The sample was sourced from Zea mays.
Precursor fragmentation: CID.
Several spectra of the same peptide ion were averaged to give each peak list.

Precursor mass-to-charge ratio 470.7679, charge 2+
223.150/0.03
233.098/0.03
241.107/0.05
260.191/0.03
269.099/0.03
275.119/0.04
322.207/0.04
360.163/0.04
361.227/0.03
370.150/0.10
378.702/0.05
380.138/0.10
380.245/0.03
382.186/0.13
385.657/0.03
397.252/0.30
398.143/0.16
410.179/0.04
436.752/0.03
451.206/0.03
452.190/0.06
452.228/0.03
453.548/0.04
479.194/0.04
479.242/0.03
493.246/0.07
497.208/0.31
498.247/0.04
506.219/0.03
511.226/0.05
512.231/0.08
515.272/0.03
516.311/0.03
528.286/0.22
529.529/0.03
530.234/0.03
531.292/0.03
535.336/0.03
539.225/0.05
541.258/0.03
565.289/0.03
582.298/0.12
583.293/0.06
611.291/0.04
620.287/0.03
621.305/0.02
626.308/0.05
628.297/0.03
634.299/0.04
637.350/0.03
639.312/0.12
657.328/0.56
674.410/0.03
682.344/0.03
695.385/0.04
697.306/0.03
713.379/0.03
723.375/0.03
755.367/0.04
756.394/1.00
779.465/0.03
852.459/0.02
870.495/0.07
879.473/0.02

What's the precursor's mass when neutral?
939.521 Da, where the mass equals 2 times (m/z − 1.00728).

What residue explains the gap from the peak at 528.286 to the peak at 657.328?
Spacing 129.042 -> glutamate (E), residue mass 129.043.

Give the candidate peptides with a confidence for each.
ALVEMHLK 0.99

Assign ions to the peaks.
internal MH-CO (241.107), y2 (260.191), internal MH (269.099), y6++ (378.702), internal EMH-H2O (380.138), internal MHL (382.186), y3 (397.252), internal EMH (398.143), internal VEMH (497.208), internal EMHL (511.226), y4 (528.286), y5-H2O (639.312), y5 (657.328), y6 (756.394), y7-NH3 (852.459)

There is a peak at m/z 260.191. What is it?
m/z 260.191 corresponds to y2, i.e. the last 2 residues (LK), charge 1+.

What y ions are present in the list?
y2, y3, y4, y5 and y6.

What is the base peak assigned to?
m/z 756.394 is identified as y6, representing the last 6 residues (VEMHLK), charge 1+.